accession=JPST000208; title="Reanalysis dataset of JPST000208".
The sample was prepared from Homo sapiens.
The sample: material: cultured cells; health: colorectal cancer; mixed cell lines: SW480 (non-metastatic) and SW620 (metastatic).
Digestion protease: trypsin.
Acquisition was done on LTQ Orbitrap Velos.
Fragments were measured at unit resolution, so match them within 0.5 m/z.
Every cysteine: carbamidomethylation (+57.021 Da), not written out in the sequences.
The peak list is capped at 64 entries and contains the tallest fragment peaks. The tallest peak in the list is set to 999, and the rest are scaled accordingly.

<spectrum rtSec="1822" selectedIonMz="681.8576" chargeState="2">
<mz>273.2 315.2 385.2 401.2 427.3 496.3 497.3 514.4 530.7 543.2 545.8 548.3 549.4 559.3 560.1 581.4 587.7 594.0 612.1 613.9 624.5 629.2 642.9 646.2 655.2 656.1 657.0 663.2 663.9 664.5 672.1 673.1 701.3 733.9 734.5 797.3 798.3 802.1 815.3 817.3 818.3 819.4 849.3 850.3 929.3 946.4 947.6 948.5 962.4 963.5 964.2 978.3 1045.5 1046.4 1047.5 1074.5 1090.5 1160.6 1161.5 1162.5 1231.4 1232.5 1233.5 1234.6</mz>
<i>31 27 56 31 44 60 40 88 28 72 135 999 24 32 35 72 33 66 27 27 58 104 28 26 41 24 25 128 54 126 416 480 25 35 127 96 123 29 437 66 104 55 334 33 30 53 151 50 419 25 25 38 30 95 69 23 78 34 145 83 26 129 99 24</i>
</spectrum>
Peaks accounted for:
| m/z | ion |
|---|---|
| 385.2 | y3 |
| 548.3 | y4 |
| 663.2 | y5 |
| 849.3 | y7 |
| 962.4 | y8 |
| 1090.5 | y9 |
| 545.8 | y9 2+ |
| 1161.5 | y10 |
| 581.4 | y10 2+ |
| 401.2 | b4 |
| 514.4 | b5 |
| 629.2 | b6 |
| 815.3 | b8 |
| 978.3 | b9 |
| 646.2 | y5-NH3 |
| 496.3 | b5-H2O |
| 612.1 | b6-NH3 |
| 797.3 | b8-H2O |
| 798.3 | b8-NH3 |
| 673.1 | precursor-H2O 2+ |
| 549.4 | y4 isotope |
| 850.3 | y7 isotope |
| 963.5 | y8 isotope |
| 1162.5 | y10 isotope |
Interpretation: NSAKLDADYPLR
Match confidence: 99%
PTMs: none | Molecular formula: C59H95N17O20 | Calculated mass: 1361.6939 Da | Precursor error: +4.9 ppm | Matched intensity: 62% | Backbone bonds with an ion: 8 of 11 | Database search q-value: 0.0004 | Organism: Homo sapiens | Precursor neutral mass: 1361.701 Da